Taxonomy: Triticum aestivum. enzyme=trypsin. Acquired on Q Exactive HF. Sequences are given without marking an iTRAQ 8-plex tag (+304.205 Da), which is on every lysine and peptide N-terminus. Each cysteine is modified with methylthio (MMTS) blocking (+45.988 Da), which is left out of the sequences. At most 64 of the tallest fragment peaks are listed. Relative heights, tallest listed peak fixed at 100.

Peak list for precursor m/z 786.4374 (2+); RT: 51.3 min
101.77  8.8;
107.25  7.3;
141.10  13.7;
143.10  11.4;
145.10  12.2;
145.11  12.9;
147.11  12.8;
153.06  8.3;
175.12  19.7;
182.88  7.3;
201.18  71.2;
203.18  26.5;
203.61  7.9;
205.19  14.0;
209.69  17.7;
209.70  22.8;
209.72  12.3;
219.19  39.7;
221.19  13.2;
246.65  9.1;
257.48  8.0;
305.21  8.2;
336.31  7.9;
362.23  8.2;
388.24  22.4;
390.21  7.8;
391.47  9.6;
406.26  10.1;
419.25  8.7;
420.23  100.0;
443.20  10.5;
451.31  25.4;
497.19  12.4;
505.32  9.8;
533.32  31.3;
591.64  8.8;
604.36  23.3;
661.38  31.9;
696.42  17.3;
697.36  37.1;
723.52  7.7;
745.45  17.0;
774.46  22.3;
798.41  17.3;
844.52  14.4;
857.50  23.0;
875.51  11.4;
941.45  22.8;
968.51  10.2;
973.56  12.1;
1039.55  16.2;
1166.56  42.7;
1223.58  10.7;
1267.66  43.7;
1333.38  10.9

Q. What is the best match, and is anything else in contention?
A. {"DIAGLTPCK": "99%"}

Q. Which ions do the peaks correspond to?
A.
420.23 b1
451.31 y1
505.32 a2
533.32 b2
604.36 b3
661.38 b4
697.36 y3
774.46 b5
798.41 y4
857.50 b6-H2O
875.51 b6
968.51 y6
1039.55 y7

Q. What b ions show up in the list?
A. b1, b2, b3, b4, b5 and b6.

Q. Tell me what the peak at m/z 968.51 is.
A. m/z 968.51 represents y6, namely the last 6 residues (GLTPCK), charge 1+.

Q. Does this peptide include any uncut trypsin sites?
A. None present.